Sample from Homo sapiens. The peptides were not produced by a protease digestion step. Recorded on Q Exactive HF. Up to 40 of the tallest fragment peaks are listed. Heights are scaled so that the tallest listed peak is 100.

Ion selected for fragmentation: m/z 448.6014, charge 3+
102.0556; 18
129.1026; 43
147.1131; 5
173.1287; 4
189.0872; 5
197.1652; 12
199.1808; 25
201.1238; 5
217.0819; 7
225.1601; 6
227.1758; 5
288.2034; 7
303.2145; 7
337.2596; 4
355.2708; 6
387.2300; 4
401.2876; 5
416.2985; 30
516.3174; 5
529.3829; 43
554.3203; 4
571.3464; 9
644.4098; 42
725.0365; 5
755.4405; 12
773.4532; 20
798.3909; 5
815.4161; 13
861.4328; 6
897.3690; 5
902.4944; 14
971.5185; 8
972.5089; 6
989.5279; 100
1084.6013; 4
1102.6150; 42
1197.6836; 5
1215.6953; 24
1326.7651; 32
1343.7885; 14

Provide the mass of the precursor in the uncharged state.
1342.782 Da; that is (m/z − 1.00728) times 3.

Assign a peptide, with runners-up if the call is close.
KLISEEDLLRK, 0.99

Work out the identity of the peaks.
{"imm E": 102.0556, "y1-H2O": 129.1026, "y1": 147.1131, "internal IS-CO": 173.1287, "internal SE-CO": 189.0872, "internal LI-CO": 199.1808, "internal IS": 201.1238, "internal SE": 217.0819, "b2-NH3": 225.1601, "internal LI": 227.1758, "y2": 303.2145, "b3-H2O": 337.2596, "b3": 355.2708, "y6²⁺": 387.2300, "y3": 416.2985, "y4": 529.3829, "b5-NH3": 554.3203, "b5": 571.3464, "y5": 644.4098, "y6-H2O": 755.4405, "y6": 773.4532, "b7-NH3": 798.3909, "b7": 815.4161, "y7": 902.4944, "y8-H2O": 971.5185, "y8-NH3": 972.5089, "y8": 989.5279, "y9-H2O": 1084.6013, "y9": 1102.6150, "b10": 1197.6836, "y10": 1215.6953, "prec": 1343.7885}

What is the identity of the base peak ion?
The ion at m/z 989.5279 is y8, corresponding to the last 8 residues (SEEDLLRK), charge 1+.

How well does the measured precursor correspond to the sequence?
The theoretical value, m/z 448.6013, yields a relative error of +0.3 ppm.

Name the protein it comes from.
Myc proto-oncogene protein (MYC, P01106), residues 427 to 437.

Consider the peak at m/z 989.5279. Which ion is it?
At m/z 989.5279: y8, corresponding to the last 8 residues (SEEDLLRK), charge 1+.